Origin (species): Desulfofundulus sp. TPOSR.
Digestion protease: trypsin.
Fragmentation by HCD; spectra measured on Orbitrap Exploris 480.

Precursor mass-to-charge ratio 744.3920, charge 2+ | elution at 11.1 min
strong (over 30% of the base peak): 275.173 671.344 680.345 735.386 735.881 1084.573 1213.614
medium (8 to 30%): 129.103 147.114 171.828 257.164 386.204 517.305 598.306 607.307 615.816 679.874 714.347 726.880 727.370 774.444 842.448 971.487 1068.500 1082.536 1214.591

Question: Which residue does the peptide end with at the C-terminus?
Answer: K, lysine.

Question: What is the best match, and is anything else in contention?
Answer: EVAREEKELEQK
Certainty: 0.99

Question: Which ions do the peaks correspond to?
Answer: 129.103 y1-H2O+ | 147.114 y1+ | 257.164 y2-H2O+ | 275.173 y2+ | 386.204 y3-H2O+ | 517.305 y4+ | 598.306 b10-H2O++ | 607.307 b10++ | 671.344 b11++ | 679.874 y11++ | 714.347 b6+ | 735.386 parent-H2O++ | 735.881 parent-NH3++ | 774.444 y6+ | 842.448 b7+ | 971.487 b8+ | 1084.573 b9+ | 1213.614 b10+